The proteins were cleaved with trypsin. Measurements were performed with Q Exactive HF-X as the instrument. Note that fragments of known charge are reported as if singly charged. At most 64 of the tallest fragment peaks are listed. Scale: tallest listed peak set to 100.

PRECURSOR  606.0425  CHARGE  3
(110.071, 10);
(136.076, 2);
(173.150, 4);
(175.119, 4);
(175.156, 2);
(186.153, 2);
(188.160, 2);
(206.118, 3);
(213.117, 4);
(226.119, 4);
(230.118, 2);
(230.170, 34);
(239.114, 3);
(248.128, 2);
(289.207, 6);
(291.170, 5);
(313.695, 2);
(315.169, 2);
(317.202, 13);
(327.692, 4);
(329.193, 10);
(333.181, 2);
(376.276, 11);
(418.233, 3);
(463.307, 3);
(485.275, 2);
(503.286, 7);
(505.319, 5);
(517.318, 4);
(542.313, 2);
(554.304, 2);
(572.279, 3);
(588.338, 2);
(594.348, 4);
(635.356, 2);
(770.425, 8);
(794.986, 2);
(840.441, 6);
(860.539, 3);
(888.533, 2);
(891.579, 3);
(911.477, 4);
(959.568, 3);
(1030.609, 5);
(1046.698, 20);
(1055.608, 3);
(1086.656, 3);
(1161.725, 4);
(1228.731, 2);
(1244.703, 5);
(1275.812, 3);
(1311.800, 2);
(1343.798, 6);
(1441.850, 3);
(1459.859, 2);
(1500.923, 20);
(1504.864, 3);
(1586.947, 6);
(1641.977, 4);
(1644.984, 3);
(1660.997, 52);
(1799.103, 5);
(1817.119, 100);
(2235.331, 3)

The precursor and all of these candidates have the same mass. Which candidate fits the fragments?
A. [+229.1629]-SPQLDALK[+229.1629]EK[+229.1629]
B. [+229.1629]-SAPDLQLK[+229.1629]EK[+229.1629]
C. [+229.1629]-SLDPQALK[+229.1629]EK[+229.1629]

Candidate A: [+229.1629]-SPQLDALK[+229.1629]EK[+229.1629]. Compare the matched b and y ions: 8 for A, 4 for B and 6 for C.

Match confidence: 0.99
Ion assignments:
230.170: whole tag
1046.698: y5
317.202: b1
376.276: y1
770.425: b5
289.207: a1
505.319: y2
1161.725: y6
542.313: b3
1311.800: b8